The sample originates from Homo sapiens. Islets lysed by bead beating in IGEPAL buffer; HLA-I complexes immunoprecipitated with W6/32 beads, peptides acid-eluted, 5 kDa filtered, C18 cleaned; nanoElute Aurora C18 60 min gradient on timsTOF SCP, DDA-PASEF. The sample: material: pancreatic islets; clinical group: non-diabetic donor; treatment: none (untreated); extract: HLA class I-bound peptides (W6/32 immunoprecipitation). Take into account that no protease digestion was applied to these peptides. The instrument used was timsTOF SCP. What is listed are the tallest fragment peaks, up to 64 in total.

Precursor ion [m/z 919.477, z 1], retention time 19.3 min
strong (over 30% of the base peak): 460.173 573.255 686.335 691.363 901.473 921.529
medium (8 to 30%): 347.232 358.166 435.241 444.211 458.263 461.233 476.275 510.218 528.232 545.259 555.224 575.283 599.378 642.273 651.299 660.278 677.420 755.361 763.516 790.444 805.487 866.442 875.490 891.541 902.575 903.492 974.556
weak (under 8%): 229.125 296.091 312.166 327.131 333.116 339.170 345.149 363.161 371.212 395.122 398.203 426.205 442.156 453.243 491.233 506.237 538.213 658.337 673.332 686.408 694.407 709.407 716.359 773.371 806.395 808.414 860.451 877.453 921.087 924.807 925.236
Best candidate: IDSQELSK
Confidence in the match: 0.70
Close rivals: LDQSEIKS (0.25)
More than one peptide fits the precursor and some of the fragments.
Fragment matches (top candidate): y6 (691.363), b5 (573.255), b6 (686.335), int(DSQE) (460.173), precursor-H2O (901.473), y4 (476.275), b7-H2O (755.361), b4 (444.211), y3 (347.232), a5 (545.259), y4-H2O (458.263), y7 (806.395), a6 (658.337), b7 (773.371), b4-H2O (426.205)